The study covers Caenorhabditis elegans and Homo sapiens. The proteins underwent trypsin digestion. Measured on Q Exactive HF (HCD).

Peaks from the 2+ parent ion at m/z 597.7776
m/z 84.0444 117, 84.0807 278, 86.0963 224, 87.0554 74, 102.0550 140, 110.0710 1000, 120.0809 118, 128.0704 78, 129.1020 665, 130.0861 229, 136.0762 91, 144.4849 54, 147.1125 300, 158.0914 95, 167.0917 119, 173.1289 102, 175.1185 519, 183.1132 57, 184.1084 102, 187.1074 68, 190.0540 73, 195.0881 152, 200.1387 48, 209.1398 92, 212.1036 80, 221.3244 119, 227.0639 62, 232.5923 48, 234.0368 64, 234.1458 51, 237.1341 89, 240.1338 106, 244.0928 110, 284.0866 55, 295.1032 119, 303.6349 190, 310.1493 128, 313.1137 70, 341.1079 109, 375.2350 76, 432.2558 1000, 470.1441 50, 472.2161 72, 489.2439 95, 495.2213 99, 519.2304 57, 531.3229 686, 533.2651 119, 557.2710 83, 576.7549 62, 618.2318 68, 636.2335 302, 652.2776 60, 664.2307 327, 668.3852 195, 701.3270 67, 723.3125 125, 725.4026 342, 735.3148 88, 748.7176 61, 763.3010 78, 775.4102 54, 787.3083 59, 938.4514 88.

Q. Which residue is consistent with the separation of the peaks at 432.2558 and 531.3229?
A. It works out to 99.0671, which fits valine (V) (residue mass 99.0684).

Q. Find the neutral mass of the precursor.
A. Evaluating 2 × (m/z − 1.00728) gives 1193.541 Da.

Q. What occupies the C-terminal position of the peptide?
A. It is arginine (R).

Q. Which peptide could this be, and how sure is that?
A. [-17.0265]-QDGGEGHVGTVR, 0.99

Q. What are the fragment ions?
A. y1+ +R (175.1185) | y3+ +TV (375.2350) | y4+ +G (432.2558) | y5+ +V (531.3229) | y6+ +H (668.3852) | y7+ +G (725.4026) | b2+ +[-17.0265]-QD (227.0639) | b3+ +G (284.0866) | b4+ +G (341.1079) | b7+ +EGH (664.2307) | b8+ +V (763.3010) | y1-NH3+ (158.0914) | a1+ (84.0444) | a4+ (313.1137) | a7+ (636.2335) | internal-GH-CO (167.0917) | internal-GH (195.0881) | internal-HV-CO (209.1398) | internal-HV (237.1341) | internal-GGE (244.0928) | immonium E (102.0550) | immonium H (110.0710)

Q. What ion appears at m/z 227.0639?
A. m/z 227.0639 is due to b2+, that is, the first 2 residues (QD), charge 1+.

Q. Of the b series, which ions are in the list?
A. b2, b3, b4, b7 and b8.

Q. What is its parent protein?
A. E3 ubiquitin-protein ligase MIB1 (MIB1, Q86YT6, Homo sapiens), residues 29 to 40.